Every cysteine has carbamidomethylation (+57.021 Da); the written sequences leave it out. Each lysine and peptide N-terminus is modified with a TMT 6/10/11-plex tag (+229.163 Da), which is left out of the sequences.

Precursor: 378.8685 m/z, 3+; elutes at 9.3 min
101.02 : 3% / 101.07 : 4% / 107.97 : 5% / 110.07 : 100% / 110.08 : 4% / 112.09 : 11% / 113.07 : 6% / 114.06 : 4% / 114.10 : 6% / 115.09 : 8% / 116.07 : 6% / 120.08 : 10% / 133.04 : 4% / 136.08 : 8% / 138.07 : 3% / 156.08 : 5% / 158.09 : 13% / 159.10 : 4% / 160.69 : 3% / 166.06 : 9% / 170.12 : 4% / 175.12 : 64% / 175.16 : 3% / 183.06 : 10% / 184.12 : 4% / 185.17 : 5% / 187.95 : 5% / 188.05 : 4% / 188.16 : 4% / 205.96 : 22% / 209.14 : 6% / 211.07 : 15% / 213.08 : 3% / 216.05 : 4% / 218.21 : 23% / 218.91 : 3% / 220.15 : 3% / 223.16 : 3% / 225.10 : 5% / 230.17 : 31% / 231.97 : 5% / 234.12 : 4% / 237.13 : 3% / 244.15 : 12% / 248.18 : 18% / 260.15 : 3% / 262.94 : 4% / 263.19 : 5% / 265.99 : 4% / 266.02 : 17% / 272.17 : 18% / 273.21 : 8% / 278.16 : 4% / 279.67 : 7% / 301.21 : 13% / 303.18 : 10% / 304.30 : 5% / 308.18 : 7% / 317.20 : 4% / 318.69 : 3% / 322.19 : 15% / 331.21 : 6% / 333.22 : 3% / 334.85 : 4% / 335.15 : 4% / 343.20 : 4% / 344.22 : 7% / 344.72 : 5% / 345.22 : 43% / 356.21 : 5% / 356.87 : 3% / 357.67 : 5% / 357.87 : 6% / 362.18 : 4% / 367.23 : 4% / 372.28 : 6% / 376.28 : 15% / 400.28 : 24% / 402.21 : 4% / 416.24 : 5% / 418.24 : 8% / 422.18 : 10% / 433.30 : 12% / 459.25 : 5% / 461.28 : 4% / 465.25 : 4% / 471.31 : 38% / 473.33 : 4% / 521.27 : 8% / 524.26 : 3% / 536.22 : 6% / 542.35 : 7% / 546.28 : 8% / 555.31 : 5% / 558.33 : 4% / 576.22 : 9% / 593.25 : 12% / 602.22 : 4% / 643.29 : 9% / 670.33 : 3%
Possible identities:
  AVAAGNSCR: very high
PTMs: only the fixed ones
Chemical formula: C42[13C]4H80N15[15N]O15S
Error: +2.0 ppm
Share of listed intensity explained: 28%
Cleavages seen: 8 of 8
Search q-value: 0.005
Precursor neutral mass: 1133.584 Da
Order not fixed by the main ion series: none
Peak annotations: immonium R-NH3 112.09 | immonium C(cam) 133.04 | y1-NH3 158.09 | y1 175.12 | intact tag 230.17 | a1 273.21 | b1 301.21 | y2 335.15 | a2 372.28 | b2 400.28 | y3 422.18 | b3 471.31 | y4 536.22 | b4 542.35 | y5-NH3 576.22 | y5 593.25

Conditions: The specimen is from Rattus norvegicus. The proteins underwent trypsin digestion. For these measurements the instrument was Q Exactive HF and fragmentation was done by HCD.